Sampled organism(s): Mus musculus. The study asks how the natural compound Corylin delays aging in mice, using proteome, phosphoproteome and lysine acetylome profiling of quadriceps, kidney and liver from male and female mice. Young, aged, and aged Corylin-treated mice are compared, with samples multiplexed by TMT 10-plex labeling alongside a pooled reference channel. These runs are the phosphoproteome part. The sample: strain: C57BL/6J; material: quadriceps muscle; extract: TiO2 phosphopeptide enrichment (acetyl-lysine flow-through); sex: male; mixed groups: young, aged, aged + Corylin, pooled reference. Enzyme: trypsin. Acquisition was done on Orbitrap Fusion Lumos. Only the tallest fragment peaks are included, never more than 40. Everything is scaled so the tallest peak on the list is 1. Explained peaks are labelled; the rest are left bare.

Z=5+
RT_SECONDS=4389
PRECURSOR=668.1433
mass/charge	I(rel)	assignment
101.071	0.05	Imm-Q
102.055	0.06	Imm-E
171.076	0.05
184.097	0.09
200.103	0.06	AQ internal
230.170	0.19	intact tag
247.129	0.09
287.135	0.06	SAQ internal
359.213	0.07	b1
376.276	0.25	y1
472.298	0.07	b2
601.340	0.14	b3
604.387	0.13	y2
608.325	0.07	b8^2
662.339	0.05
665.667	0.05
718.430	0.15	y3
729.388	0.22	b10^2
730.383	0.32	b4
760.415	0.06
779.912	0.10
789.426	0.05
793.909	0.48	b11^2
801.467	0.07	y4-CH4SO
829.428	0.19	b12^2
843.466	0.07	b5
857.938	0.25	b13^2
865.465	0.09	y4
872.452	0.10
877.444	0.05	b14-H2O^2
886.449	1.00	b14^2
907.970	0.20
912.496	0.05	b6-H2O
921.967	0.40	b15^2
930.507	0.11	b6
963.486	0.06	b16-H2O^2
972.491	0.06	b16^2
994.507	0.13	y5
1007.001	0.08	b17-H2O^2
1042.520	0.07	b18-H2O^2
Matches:
* (tmt)-ELEEISERLEEAGGATSAQIEM(ox)NK(succ)K(tmt)	strong
Elemental formula: C134[13C]8H236N34[15N]2O53S
Precursor error: -0.2 ppm
Intensity explained: 86%
Bonds covered: 19 of 24
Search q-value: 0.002